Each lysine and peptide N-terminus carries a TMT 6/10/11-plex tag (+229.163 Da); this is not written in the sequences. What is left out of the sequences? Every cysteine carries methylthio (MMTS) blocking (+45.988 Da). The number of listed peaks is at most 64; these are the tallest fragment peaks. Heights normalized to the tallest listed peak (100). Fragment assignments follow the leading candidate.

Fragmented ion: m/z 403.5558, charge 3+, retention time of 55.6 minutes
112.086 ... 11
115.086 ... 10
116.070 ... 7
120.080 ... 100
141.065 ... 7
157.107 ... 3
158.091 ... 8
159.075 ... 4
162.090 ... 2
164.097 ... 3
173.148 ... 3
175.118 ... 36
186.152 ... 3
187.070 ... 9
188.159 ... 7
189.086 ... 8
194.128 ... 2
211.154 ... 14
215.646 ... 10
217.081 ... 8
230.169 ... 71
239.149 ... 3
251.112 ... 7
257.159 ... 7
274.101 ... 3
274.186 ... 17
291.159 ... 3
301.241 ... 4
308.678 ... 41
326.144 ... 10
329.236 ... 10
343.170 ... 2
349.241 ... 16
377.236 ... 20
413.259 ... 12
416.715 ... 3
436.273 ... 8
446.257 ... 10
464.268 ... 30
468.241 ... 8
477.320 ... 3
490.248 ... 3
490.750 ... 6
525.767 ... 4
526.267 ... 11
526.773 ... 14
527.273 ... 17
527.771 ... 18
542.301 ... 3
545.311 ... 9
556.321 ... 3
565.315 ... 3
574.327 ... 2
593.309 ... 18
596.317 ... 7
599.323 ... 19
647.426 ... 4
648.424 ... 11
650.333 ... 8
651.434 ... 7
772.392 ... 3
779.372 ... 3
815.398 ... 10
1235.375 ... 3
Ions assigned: 112.086 = immonium R-NH3; 120.080 = immonium F; 157.107 = y1-H2O; 158.091 = y1-NH3; 159.075 = internal-EG-CO; 175.118 = y1; 187.070 = internal-EG; 189.086 = internal-SE-CO; 215.646 = y3++; 217.081 = internal-SE; 230.169 = tag ion; 257.159 = y2-NH3; 274.101 = internal-SEG; 274.186 = y2; 308.678 = y5++; 343.170 = internal-GER; 349.241 = a1; 377.236 = b1; 413.259 = y3-NH3; 416.715 = y7++; 436.273 = a2; 446.257 = b2-H2O; 464.268 = b2; 468.241 = b6++; 542.301 = y4-NH3; 565.315 = a3; 593.309 = b3; 599.323 = y5-NH3; 650.333 = b4; 779.372 = b5; 815.398 = y7-NH3
Hits:
- FSEGERVR | 0.99
Modified residues: only the fixed ones
Theoretical neutral mass: 1207.6512 Da

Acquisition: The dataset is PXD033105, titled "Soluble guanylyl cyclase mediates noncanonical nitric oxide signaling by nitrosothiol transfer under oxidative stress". Species listed for the study: Mus musculus and Rattus norvegicus. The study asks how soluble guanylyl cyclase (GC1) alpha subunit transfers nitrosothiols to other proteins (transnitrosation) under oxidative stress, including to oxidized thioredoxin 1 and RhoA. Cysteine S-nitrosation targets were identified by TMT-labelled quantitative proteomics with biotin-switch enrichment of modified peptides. The peptides result from digestion with trypsin. Instrument for these spectra: Q Exactive HF.